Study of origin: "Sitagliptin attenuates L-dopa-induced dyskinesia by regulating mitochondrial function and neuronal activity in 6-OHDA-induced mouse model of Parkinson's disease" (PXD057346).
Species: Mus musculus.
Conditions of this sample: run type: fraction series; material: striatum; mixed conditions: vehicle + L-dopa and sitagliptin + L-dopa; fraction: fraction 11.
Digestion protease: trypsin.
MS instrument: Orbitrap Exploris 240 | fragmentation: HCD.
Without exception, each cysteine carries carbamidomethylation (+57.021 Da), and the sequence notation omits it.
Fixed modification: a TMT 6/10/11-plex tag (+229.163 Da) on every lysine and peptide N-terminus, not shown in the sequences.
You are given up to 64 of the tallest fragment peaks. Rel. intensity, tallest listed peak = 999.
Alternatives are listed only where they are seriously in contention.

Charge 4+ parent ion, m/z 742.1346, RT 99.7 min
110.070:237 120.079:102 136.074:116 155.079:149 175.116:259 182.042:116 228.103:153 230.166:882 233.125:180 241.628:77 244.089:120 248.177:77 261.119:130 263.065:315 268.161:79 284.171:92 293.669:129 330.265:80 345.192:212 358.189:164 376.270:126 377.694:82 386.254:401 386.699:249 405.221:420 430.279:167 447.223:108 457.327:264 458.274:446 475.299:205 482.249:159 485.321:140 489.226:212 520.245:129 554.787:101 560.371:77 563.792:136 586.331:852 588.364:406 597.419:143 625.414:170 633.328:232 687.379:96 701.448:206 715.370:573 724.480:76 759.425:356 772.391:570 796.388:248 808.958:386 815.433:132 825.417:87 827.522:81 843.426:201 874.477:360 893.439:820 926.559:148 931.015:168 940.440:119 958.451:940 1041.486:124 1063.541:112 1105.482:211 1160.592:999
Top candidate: DIQEGADM(ox)LMVKPGLPYLDMVR
ID confidence: very strong, 99%
PTMs: oxidation on M8
Calculated mass: 2964.5529 Da
Explained intensity: 79%
Cleavages seen: 19 of 21
Residues whose order the peaks leave open: G14-L15, M20-V21
Labelled peaks:
y1: 175.116
y3: 405.221
y4: 520.245
y5: 633.328
y6: 796.388
y7: 893.439
y7^2: 447.223
y9: 1063.541
y10: 1160.592
y11^2: 759.425
y12^2: 808.958
y13^2: 874.477
y14^2: 931.015
b1: 345.192
b2: 458.274
b3: 586.331
b4: 715.370
b5: 772.391
b6: 843.426
b7: 958.451
b8: 1105.482
b6-H2O: 825.417
b7-H2O: 940.440
b8-CH4SO: 1041.486
a2: 430.279
a4: 687.379
a6: 815.433
int. PG: 155.079
int. PY-CO: 233.125
int. GAD: 244.089
int. PY: 261.119
int. DM(ox): 263.065
int. PGL: 268.161
int. VK: 457.327
int. PYLD: 489.226
int. MVK: 588.364
int. KPGL: 625.414
int. LMVK: 701.448
immonium Y: 136.074
intact tag: 230.166